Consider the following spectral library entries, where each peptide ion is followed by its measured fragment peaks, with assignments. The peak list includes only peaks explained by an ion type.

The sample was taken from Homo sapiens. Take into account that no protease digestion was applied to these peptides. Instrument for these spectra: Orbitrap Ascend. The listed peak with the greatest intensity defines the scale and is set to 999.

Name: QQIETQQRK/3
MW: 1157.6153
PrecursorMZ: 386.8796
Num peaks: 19
129.102 775 y1-H2O
130.087 308 y1-NH3
147.113 204 y1
215.140 216 int. IE-CO
239.114 496 b2-H2O
240.098 304 b2-NH3
243.135 130 int. IE
330.694 400 y5 2+
352.199 264 b3-H2O
395.215 446 y6 2+
431.273 406 y3
451.756 418 y7 2+
481.243 263 b4-H2O
542.306 328 y4-NH3
559.330 486 y4
660.380 568 y5
771.413 999 y6-H2O
789.425 377 y6
1013.537 383 y8-NH3
Reliability: 0.99